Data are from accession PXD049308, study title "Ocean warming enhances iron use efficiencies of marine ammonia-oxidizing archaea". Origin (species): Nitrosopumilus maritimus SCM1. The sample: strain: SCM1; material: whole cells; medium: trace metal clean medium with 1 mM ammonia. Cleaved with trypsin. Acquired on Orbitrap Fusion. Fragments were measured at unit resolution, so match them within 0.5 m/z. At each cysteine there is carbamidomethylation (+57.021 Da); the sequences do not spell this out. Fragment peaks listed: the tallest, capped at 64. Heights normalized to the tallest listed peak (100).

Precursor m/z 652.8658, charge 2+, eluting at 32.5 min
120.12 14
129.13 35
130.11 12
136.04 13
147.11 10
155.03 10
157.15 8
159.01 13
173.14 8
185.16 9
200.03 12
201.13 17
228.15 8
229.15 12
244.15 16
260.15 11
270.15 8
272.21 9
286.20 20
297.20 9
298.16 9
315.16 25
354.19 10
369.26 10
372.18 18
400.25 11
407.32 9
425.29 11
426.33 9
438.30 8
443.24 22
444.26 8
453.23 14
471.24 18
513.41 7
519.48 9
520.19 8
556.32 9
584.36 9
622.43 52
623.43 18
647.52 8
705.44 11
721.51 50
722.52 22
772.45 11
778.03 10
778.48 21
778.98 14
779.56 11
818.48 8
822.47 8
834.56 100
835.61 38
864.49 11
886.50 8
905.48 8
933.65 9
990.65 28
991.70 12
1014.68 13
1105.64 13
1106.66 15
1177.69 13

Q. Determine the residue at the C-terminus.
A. That is lysine (K).

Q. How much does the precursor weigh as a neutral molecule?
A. 1303.717 Da = 2 × (m/z − 1.00728).

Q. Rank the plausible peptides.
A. {"AGADGVIVGSAFLK": "99%"}

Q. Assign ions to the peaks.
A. imm. F 120.12, b2+ 129.13, y1+ 147.11, b3+ 200.03, y2+ 260.15, b4-H2O+ 297.20, b4+ 315.16, b5-H2O+ 354.19, b5+ 372.18, y3+ 407.32, a6+ 443.24, b6-H2O+ 453.23, b6+ 471.24, a7+ 556.32, b7+ 584.36, y6+ 622.43, y6+ 13C 623.43, y7+ 721.51, y7+ 13C 722.52, y8+ 834.56, y8+ 13C 835.61, y9+ 933.65, y10+ 990.65, y10+ 13C 991.70, y11+ 1105.64

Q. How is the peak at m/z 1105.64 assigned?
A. The signal at m/z 1105.64 corresponds to y11+, namely the last 11 residues (DGVIVGSAFLK), charge 1+.

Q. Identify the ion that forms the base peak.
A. The peak at m/z 834.56 is the ion y8+, which here means the last 8 residues (IVGSAFLK), charge 1+.

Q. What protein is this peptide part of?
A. Tryptophan synthase alpha chain (trpA, A9A2A1), residues 226 to 239.